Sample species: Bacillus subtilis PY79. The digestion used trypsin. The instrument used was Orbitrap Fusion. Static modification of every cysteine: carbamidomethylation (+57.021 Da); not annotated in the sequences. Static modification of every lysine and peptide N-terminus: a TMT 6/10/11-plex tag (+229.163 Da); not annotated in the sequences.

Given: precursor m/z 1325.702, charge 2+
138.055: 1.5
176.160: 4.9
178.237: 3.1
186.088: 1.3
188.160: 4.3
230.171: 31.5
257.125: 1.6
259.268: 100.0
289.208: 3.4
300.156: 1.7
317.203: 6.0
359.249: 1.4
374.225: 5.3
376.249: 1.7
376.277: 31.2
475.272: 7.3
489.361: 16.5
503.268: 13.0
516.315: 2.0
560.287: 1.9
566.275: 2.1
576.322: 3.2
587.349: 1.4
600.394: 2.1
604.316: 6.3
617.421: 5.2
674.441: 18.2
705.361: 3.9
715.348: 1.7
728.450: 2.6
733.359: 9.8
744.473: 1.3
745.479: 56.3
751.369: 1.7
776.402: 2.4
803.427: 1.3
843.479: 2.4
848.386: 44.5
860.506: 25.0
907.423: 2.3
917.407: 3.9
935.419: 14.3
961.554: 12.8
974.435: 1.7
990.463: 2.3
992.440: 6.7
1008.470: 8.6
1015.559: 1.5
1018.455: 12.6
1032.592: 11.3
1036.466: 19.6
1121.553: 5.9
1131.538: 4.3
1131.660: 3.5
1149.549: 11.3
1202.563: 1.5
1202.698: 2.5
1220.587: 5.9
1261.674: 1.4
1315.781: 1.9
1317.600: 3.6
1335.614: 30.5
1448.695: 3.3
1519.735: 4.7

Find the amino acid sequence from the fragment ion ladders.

Precursor at m/z 1325.702 and 2+, hence neutral mass 2649.389 Da.

Reading the y ions from the C-terminus, with water plus a proton (19.018) as the start:
y1 376.277: +357.259 = K(+229.16)
y2 489.361: +113.084 = L/I
y3 617.421: +128.060 = Q
y4 674.441: +57.020 = G
y5 745.479: +71.038 = A
y6 860.506: +115.027 = tentatively D
y7 961.554: +101.048 = T
y8 1032.592: +71.038 = A
y9 1131.660: +99.068 = V
y10 1202.698: +71.038 = A
y11 1315.781: +113.083 = L/I
Subtract the last y ion from the whole peptide (MH+): 1334.62 = a gap (residues unknown)

Reading the b ions from the N-terminus, with a proton (1.007) as the start:
b1 317.203: +316.196 = S with the terminal +229.16
b2 374.225: +57.022 = G
b3 503.268: +129.043 = E
b4 604.316: +101.048 = T
b5 733.359: +129.043 = E
b6 848.386: +115.027 = D
b7 935.419: +87.033 = S
b8 1036.466: +101.047 = T
b9 1149.549: +113.083 = L/I
b10 1220.587: +71.038 = A
b11 1335.614: +115.027 = D
b12 1448.695: +113.081 = L/I
b13 1519.735: +71.040 = A

Together the steps give SGETEDSTLADLAVAT[gap 115.027]AGQLK, with each open stretch written as its mass. L is written for L/I.

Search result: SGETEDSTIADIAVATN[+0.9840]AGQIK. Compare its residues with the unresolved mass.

115.027: N[+0.9840], 115.027 by calculation
Its calculated mass is 2649.375 Da, and the precursor gives 2649.389.

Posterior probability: 0.99
Fragment matches: 186.088: GQ internal, 230.171: tag ion, 257.125: AGQ internal, 289.208: a1, 300.156: IAD internal, 317.203: b1, 359.249: y1-NH3, 374.225: b2, 376.277: y1, 475.272: a3, 489.361: y2, 503.268: b3, 576.322: a4, 600.394: y3-NH3, 604.316: b4, 617.421: y3, 674.441: y4, 705.361: a5, 715.348: b5-H2O, 728.450: y5-NH3, 733.359: b5, 745.479: y5, 843.479: y6-NH3, 848.386: b6, 860.506: y6, 907.423: a7, 917.407: b7-H2O, 935.419: b7, 961.554: y7, 1008.470: a8, 1015.559: y8-NH3, 1018.455: b8-H2O, 1032.592: y8, 1036.466: b8, 1121.553: a9, 1131.538: b9-H2O, 1131.660: y9, 1149.549: b9, 1202.698: y10, 1220.587: b10, 1315.781: y11, 1317.600: b11-H2O, 1335.614: b11, 1448.695: b12, 1519.735: b13